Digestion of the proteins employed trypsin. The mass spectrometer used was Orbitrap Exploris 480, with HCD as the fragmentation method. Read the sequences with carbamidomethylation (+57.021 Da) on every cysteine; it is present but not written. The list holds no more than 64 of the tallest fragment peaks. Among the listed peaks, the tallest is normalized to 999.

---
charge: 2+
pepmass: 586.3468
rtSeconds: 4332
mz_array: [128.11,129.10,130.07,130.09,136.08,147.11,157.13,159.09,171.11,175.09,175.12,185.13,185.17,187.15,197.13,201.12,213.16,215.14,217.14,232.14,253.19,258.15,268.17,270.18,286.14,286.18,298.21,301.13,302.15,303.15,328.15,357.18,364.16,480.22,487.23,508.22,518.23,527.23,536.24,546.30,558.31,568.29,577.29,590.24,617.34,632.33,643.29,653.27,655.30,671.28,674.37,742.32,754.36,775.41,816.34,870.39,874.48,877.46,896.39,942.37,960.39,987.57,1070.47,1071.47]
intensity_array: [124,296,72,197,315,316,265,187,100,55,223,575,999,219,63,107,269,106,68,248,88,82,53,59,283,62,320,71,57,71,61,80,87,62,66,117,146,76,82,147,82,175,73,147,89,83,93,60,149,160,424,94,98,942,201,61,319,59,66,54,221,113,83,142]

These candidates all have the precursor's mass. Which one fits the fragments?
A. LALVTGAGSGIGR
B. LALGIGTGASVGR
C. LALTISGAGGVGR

It's A: LALVTGAGSGIGR. The counts of b and y ions that match are 10 for A, 7 for B and 6 for C.

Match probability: 99%
Assigned peaks:
- 157.13: a2
- 175.12: y1
- 185.13: b2
- 232.14: y2
- 258.15: int(VTG)
- 298.21: b3
- 546.30: y6
- 617.34: y7
- 674.37: y8
- 775.41: y9
- 874.48: y10
- 987.57: y11